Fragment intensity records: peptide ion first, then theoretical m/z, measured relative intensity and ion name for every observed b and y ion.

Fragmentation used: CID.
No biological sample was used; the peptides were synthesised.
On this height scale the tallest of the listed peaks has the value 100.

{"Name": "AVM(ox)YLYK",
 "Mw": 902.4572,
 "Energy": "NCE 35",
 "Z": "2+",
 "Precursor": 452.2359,
 "peaks": [[147.11,3,"y1"],[171.11,18,"b2"],[310.18,17,"y2"],[318.15,7,"b3"],[367.18,11,"y5^2+"],[416.72,19,"y6^2+"],[423.26,5,"y3"],[481.21,3,"b4"],[586.32,23,"y4"],[594.30,10,"b5"],[733.36,100,"y5"],[757.36,9,"b6"],[832.43,1,"y6"]]}

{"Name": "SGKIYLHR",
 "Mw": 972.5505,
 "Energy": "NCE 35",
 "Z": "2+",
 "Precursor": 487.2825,
 "peaks": [[145.06,1,"b2"],[175.12,15,"y1"],[273.16,15,"b3"],[275.16,1,"b5^2+"],[294.67,2,"y4^2+"],[312.18,12,"y2"],[351.21,6,"y5^2+"],[386.24,45,"b4"],[400.23,3,"b7^2+"],[415.26,28,"y6^2+"],[425.26,20,"y3"],[549.30,9,"b5"],[588.33,100,"y4"],[662.39,7,"b6"],[701.41,57,"y5"],[799.45,15,"b7"],[829.50,1,"y6"],[886.53,1,"y7"]]}

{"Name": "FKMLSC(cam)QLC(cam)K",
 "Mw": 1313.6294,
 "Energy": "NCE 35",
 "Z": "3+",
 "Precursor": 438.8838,
 "peaks": [[147.11,16,"y1"],[154.08,1,"y2^2+"],[204.11,1,"b3^2+"],[276.17,19,"b2"],[304.17,7,"b5^2+"],[307.14,18,"y2"],[354.66,20,"y5^2+"],[384.18,20,"b6^2+"],[398.18,46,"y6^2+"],[407.21,29,"b3"],[420.23,100,"y3"],[448.21,8,"b7^2+"],[454.72,7,"y7^2+"],[504.75,11,"b8^2+"],[520.24,100,"y8^2+"],[520.30,100,"b4"],[548.29,49,"y4"],[584.29,79,"y9^2+"],[584.77,79,"b9^2+"],[607.33,16,"b5"],[708.32,15,"y5"],[767.36,4,"b6"],[795.35,6,"y6"],[895.42,3,"b7"],[908.43,1,"y7"],[1008.50,1,"b8"],[1039.47,1,"y8"]]}

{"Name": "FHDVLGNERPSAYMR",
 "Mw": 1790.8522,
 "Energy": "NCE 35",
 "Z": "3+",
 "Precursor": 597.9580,
 "peaks": [[175.12,1,"y1"],[235.12,1,"y3^2+"],[250.12,1,"b4^2+"],[285.13,13,"b2"],[306.16,1,"y2"],[362.68,1,"y6^2+"],[392.19,1,"b7^2+"],[400.16,4,"b3"],[440.73,1,"y7^2+"],[469.22,1,"y3"],[499.23,2,"b4"],[505.25,1,"y8^2+"],[534.76,1,"b9^2+"],[540.26,1,"y4"],[562.27,1,"y9^2+"],[583.29,1,"b10^2+"],[590.78,11,"y10^2+"],[612.31,2,"b5"],[626.81,1,"b11^2+"],[627.29,1,"y5"],[647.32,14,"y11^2+"],[662.33,1,"b12^2+"],[669.34,1,"b6"],[696.86,19,"y12^2+"],[724.34,1,"y6"],[743.86,1,"b13^2+"],[754.37,100,"y13^2+"],[783.38,1,"b7"],[809.38,1,"b14^2+"],[822.90,1,"y14^2+"],[880.45,1,"y7"],[912.42,1,"b8"],[1009.49,1,"y8"],[1068.52,1,"b9"]]}

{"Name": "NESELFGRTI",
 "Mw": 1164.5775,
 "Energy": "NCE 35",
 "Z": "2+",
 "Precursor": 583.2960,
 "peaks": [[233.15,25,"y2"],[244.09,33,"b2"],[297.17,1,"y5^2+"],[331.12,8,"b3"],[389.25,16,"y3"],[418.24,1,"y7^2+"],[446.27,100,"y4"],[460.17,19,"b4"],[467.22,21,"b8^2+"],[517.75,97,"b9^2+"],[526.27,9,"y9^2+"],[573.25,37,"b5"],[593.34,90,"y5"],[706.42,46,"y6"],[720.32,40,"b6"],[777.34,7,"b7"],[835.47,22,"y7"],[922.50,68,"y8"],[933.44,60,"b8"],[1034.49,14,"b9"],[1051.54,1,"y9"]]}

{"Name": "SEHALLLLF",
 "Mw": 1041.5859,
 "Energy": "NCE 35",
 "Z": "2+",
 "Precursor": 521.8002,
 "peaks": [[166.09,23,"y1"],[217.08,1,"b2"],[279.17,31,"y2"],[354.14,1,"b3"],[382.72,5,"b7^2+"],[392.25,8,"y3"],[425.18,35,"b4"],[439.26,100,"b8^2+"],[478.28,1,"y8^2+"],[505.34,5,"y4"],[538.26,5,"b5"],[618.42,1,"y5"],[651.35,16,"b6"],[689.46,1,"y6"],[764.43,55,"b7"],[826.52,1,"y7"],[877.51,81,"b8"]]}

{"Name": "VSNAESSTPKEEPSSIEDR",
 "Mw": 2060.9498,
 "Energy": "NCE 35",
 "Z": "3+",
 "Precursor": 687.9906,
 "peaks": [[210.10,1,"y3^2+"],[266.64,1,"y4^2+"],[290.15,3,"y2"],[301.15,4,"b3"],[310.16,1,"y5^2+"],[372.19,9,"b4"],[402.20,26,"y7^2+"],[419.19,5,"y3"],[501.23,9,"b5"],[501.25,9,"b10^2+"],[531.24,1,"y9^2+"],[532.27,5,"y4"],[565.77,4,"b11^2+"],[588.26,4,"b6"],[595.29,5,"y10^2+"],[619.30,7,"y5"],[630.29,26,"b12^2+"],[643.81,40,"y11^2+"],[675.29,1,"b7"],[678.82,9,"b13^2+"],[694.34,10,"y12^2+"],[706.34,8,"y6"],[722.33,3,"b14^2+"],[737.85,28,"y13^2+"],[765.85,2,"b15^2+"],[776.34,3,"b8"],[781.37,81,"y14^2+"],[803.39,39,"y7"],[822.39,1,"b16^2+"],[845.89,88,"y15^2+"],[873.39,1,"b9"],[881.41,43,"y16^2+"],[886.91,2,"b17^2+"],[932.43,4,"y8"],[938.43,100,"y17^2+"],[944.43,2,"b18^2+"],[981.95,52,"y18^2+"],[1001.49,1,"b10"],[1061.47,2,"y9"],[1130.53,2,"b11"],[1189.57,1,"y10"],[1259.57,11,"b12"],[1286.62,1,"y11"],[1387.67,1,"y12"],[1443.66,1,"b14"],[1474.70,1,"y13"]]}

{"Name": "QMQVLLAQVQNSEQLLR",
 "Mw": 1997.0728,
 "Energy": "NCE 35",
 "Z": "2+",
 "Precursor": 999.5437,
 "peaks": [[288.20,4,"y2"],[388.16,6,"b3"],[401.29,11,"y3"],[487.23,6,"b4"],[494.26,1,"y8^2+"],[529.35,18,"y4"],[600.32,13,"b5"],[607.83,1,"y10^2+"],[658.39,12,"y5"],[713.40,24,"b6"],[745.42,29,"y6"],[756.43,3,"y13^2+"],[784.44,29,"b7"],[805.96,3,"y14^2+"],[859.46,54,"y7"],[869.99,9,"y15^2+"],[912.50,26,"b8"],[935.51,4,"y16^2+"],[987.52,67,"y8"],[1011.57,20,"b9"],[1086.59,66,"y9"],[1139.62,19,"b10"],[1214.65,87,"y10"],[1253.67,12,"b11"],[1285.69,100,"y11"],[1340.70,7,"b12"],[1398.77,49,"y12"],[1469.74,9,"b13"],[1511.85,25,"y13"],[1597.80,11,"b14"],[1610.92,6,"y14"],[1710.88,11,"b15"],[1738.98,1,"y15"],[1823.97,23,"b16"],[1870.02,1,"y16"]]}

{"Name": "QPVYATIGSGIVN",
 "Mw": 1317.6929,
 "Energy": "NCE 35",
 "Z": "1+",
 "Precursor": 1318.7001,
 "peaks": [[488.25,3,"b4"],[546.29,6,"y6"],[559.29,6,"b5"],[659.37,7,"y7"],[660.34,6,"b6"],[760.42,10,"y8"],[773.42,30,"b7"],[830.44,10,"b8"],[831.46,6,"y9"],[917.47,14,"b9"],[974.49,19,"b10"],[994.52,15,"y10"],[1087.58,100,"b11"],[1093.59,1,"y11"],[1186.65,98,"b12"],[1190.64,1,"y12"]]}

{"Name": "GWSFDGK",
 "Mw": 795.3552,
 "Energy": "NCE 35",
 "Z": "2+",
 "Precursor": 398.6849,
 "peaks": [[147.11,1,"y1"],[204.13,5,"y2"],[244.11,60,"b2"],[319.16,1,"y3"],[331.14,23,"b3"],[370.17,5,"y6^2+"],[466.23,7,"y4"],[478.21,1,"b4"],[553.26,100,"y5"],[593.24,4,"b5"],[650.26,2,"b6"],[739.34,1,"y6"]]}

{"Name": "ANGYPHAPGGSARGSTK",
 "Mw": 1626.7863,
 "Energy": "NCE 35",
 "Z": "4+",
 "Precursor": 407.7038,
 "peaks": [[147.11,1,"y1"],[168.10,1,"y3^2+"],[183.44,1,"y5^3+"],[186.09,6,"b2"],[207.12,1,"y6^3+"],[236.13,2,"y7^3+"],[243.11,1,"b3"],[248.16,1,"y2"],[255.14,1,"y8^3+"],[274.15,10,"y9^3+"],[306.50,11,"y10^3+"],[310.18,1,"y6^2+"],[320.65,1,"b6^2+"],[330.18,4,"y11^3+"],[335.19,1,"y3"],[353.70,1,"y7^2+"],[356.16,3,"b7^2+"],[375.86,16,"y12^3+"],[382.21,1,"y8^2+"],[392.21,4,"y4"],[408.21,1,"y13^3+"],[410.72,1,"y9^2+"],[431.87,1,"b14^3+"],[459.24,30,"y10^2+"],[460.88,2,"b15^3+"],[461.71,1,"b10^2+"],[462.57,8,"y14^3+"],[481.58,100,"y15^3+"],[494.76,29,"y11^2+"],[503.22,1,"b5"],[505.23,1,"b11^2+"],[519.59,24,"y16^3+"],[548.32,2,"y5"],[563.29,7,"y12^2+"],[611.82,4,"y13^2+"],[619.35,1,"y6"],[640.28,1,"b6"],[693.35,1,"y14^2+"],[706.38,1,"y7"],[711.32,1,"b7"],[741.35,1,"b16^2+"],[763.41,1,"y8"],[820.43,1,"y9"],[917.48,1,"y10"],[922.42,1,"b10"],[988.52,1,"y11"]]}

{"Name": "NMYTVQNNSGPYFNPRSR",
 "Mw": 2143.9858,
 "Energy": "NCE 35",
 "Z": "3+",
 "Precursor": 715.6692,
 "peaks": [[246.09,5,"b2"],[258.16,1,"y4^2+"],[262.15,1,"y2"],[315.18,2,"y5^2+"],[388.71,1,"y6^2+"],[409.15,14,"b3"],[418.25,1,"y3"],[470.24,1,"y7^2+"],[510.20,4,"b4"],[515.30,1,"y4"],[518.77,3,"y8^2+"],[547.28,4,"y9^2+"],[609.27,2,"b5"],[629.35,2,"y5"],[647.82,6,"y11^2+"],[704.84,22,"y12^2+"],[737.33,1,"b6"],[768.87,38,"y13^2+"],[818.40,21,"y14^2+"],[851.37,1,"b7"],[868.93,58,"y15^2+"],[942.43,6,"b16^2+"],[950.46,100,"y16^2+"],[965.41,1,"b8"],[1036.53,1,"y8"],[1052.45,1,"b9"],[1093.55,1,"y9"],[1109.47,1,"b10"],[1206.52,1,"b11"],[1369.58,1,"b12"],[1516.65,1,"b13"],[1630.70,1,"b14"]]}